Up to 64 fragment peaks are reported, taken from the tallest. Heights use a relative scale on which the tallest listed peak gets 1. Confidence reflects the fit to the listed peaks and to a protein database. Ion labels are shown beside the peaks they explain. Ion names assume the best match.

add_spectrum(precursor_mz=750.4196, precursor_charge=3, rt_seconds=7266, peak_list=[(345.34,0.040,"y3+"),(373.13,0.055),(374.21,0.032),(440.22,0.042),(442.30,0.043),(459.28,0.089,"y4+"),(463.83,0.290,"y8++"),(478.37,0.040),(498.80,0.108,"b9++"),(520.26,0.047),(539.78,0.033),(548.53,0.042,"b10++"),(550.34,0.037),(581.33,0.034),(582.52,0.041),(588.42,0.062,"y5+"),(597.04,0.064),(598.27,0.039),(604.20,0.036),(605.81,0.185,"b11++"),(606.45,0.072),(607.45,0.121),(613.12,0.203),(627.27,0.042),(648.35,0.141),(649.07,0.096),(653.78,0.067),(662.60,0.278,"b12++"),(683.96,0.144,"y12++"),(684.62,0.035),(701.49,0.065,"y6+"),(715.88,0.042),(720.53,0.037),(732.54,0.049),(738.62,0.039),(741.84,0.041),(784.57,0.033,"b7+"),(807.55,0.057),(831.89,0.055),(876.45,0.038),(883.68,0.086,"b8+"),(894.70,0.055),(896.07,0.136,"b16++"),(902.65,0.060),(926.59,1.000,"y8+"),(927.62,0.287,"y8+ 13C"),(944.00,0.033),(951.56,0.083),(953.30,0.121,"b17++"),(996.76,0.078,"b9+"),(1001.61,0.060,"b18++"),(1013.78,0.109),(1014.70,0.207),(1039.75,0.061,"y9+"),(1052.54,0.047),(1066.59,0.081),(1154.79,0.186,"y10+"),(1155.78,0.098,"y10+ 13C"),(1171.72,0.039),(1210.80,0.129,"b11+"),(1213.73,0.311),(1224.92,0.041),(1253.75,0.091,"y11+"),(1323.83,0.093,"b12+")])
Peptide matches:
1) QKELADVVLVDIPQLENPTK: 0.99
Formula: C100H169N25O33
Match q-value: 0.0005
Source protein: Malate dehydrogenase (mdh, P49814)
Precursor neutral mass: 2248.237 Da
Specificity: one end was not made by the enzyme
Stretches of unproven order: Q1-V7, P13-Q14, T19-K20

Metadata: The specimen is from Bacillus subtilis subsp. subtilis str. 168. Experimental condition: strain: 168 trp+; material: cells; extract: trypsin digest; method: LTQ Orbitrap Elite, CID. Proteolytic enzyme: trypsin. Peptides were fragmented with CID. Fragment tolerance: 0.5 m/z.